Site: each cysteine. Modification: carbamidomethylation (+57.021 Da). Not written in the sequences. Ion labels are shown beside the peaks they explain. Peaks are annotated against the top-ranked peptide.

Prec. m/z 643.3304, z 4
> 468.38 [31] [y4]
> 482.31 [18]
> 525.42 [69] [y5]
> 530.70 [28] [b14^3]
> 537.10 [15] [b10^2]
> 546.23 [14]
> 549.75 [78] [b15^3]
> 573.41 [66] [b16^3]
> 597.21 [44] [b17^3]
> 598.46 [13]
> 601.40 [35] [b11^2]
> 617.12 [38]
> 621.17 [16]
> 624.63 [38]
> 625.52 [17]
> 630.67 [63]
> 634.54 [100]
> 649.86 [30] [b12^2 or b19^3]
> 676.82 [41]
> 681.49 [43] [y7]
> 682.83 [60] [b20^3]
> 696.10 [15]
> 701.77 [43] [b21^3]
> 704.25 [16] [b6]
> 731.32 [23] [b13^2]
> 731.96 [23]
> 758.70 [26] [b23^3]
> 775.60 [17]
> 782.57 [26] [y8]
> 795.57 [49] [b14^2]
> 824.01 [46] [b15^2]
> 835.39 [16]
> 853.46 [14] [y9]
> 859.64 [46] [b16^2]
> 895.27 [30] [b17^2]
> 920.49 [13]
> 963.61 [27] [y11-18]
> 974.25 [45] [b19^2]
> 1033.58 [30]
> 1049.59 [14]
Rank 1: VESHNHPSAIEPYQGAATGVGGIIR[Label:13C(6)15N(4)]
Estimated probability: 0.99
Mass error: +0.5 ppm
Matched intensity: 65%
Source protein: Phosphoribosylformylglycinamidine synthase subunit PurL (purL, A6QFS7)
Protein's organism: Staphylococcus aureus
Measured neutral mass: 2569.292 Da
Order not fixed by the main ion series: V1-H6, P7-I10, P12-Y13, G22-I23, I24-R25

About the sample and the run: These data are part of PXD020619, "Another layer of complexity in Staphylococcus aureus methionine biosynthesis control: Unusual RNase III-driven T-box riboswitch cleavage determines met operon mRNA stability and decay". Derived from Staphylococcus aureus subsp. aureus str. Newman. Digestion protease: trypsin. Peptides were fragmented with CID. Low-resolution MS/MS; allow 0.5 m/z on fragment masses.